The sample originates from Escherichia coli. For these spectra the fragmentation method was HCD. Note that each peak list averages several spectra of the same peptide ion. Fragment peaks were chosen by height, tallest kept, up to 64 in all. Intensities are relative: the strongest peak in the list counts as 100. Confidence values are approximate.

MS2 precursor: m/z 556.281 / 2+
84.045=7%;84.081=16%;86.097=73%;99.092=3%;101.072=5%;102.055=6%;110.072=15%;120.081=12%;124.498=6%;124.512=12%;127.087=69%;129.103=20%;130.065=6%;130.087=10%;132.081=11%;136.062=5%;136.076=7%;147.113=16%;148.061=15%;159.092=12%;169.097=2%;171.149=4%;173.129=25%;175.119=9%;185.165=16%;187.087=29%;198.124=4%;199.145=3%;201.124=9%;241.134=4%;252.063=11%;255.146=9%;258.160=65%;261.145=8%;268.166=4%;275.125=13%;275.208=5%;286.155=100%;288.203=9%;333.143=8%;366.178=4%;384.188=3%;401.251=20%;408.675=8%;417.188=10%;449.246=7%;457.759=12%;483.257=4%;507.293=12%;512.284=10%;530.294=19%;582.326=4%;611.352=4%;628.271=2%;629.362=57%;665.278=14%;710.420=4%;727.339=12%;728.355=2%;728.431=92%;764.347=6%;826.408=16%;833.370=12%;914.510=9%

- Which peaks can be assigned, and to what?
  147.113 is y1; 275.208 is y2; 628.271 is y5; 727.339 is y6; 826.408 is y7; 286.155 is b2; 129.103 is y1-H2O; 130.087 is y1-NH3; 401.251 is y4-H3PO4; 530.294 is y5-H3PO4; 629.362 is y6-H3PO4; 728.431 is y7-H3PO4; 914.510 is y8-H3PO4; 457.759 is y8-H3PO4^2; 258.160 is a2; 507.293 is parent-H3PO4^2; 171.149 is internal-VV-CO; 199.145 is internal-VV; 84.045 is Imm-E-H2O; 84.081 is Imm-K-NH3; 102.055 is Imm-E; 159.092 is Imm-W; 728.355 is y6 iso1

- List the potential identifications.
  VWVVEGS(+79.97)KK (confidence 0.99)

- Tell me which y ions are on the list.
  y1, y2, y5, y6 and y7.

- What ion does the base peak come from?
  The signal at m/z 286.155 corresponds to b2, namely the first 2 residues (VW), charge 1+.

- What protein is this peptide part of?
  Large ribosomal subunit protein bL19 (rplS, P0A7K6), residues 30 to 38.

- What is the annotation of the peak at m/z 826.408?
  You are looking at y7 at m/z 826.408, which corresponds to the last 7 residues (VVEGSKK), charge 1+.